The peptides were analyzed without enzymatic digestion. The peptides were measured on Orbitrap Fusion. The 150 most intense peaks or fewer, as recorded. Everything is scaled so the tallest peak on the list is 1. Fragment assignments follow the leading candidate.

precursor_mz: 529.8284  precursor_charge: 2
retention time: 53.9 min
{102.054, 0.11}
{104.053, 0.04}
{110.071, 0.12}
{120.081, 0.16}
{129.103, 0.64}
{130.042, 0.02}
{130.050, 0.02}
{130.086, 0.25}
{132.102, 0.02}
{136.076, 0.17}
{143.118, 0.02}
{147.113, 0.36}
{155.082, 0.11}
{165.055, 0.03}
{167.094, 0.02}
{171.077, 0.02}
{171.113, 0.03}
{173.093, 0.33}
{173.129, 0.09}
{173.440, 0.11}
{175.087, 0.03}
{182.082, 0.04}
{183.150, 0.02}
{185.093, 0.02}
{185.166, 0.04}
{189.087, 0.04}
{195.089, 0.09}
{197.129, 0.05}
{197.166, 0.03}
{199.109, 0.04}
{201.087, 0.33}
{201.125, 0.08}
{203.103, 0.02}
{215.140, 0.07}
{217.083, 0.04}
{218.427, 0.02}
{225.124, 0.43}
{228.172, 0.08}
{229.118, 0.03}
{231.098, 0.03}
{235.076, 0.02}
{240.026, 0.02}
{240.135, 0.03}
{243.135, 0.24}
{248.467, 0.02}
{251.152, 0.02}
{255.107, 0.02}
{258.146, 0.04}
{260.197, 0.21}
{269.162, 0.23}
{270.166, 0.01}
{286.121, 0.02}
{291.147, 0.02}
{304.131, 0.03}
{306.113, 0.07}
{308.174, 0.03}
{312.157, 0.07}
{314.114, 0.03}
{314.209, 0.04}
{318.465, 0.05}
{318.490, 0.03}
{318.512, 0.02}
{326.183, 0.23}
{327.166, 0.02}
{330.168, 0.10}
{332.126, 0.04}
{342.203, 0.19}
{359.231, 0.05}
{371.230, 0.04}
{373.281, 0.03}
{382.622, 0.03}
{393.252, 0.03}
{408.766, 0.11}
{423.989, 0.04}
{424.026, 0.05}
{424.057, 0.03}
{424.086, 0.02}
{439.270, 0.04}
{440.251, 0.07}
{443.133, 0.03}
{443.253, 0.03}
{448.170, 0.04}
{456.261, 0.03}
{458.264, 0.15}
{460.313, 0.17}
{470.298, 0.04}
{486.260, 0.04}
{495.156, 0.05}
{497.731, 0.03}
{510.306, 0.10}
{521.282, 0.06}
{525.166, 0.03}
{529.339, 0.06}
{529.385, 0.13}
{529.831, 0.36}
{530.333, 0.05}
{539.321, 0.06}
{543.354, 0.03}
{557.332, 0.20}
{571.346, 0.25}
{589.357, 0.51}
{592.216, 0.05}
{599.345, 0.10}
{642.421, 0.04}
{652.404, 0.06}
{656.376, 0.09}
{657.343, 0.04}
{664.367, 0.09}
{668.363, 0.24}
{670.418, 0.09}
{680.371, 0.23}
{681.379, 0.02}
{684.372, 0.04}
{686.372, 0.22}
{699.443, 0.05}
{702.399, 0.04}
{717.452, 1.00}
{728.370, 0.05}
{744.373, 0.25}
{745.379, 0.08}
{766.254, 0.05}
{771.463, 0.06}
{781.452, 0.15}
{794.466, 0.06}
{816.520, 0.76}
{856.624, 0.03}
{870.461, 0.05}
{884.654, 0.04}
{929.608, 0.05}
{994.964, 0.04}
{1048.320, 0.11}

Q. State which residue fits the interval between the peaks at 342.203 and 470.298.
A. The residue matching the gap of 128.095 is lysine (K), residue mass 128.095.

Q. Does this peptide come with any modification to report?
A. Negative.

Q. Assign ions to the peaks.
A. 132.102 -> y1 +L; 260.197 -> y2 +K; 589.357 -> y5 +TVE; 717.452 -> y6 +K; 359.231 -> y6^2; 816.520 -> y7 +V; 408.766 -> y7^2; 929.608 -> y8 +L; 243.135 -> b2 +EL; 342.203 -> b3 +V; 470.298 -> b4 +K; 571.346 -> b5 +T; 670.418 -> b6 +V; 371.230 -> y3-18; 699.443 -> y6-18; 225.124 -> b2-18; 652.404 -> b6-18; 781.452 -> b7-18; 102.054 -> a1; 215.140 -> a2; 314.209 -> a3; 543.354 -> a5; 642.421 -> a6; 529.831 -> p^2; 312.157 -> int. TVE-18; 330.168 -> int. TVE; 458.264 -> int. KTVE; 530.333 -> p^2 13C

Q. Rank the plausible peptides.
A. ELVKTVEKL - 0.99

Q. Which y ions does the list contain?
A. y1, y2, y5, y6, y7 and y8.

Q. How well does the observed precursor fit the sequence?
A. The theoretical value, m/z 529.8264, yields a relative error of +3.7 ppm.

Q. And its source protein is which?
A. Spermatogenesis-associated protein 1 (SPATA1, Q5VX52), residues 319 to 327.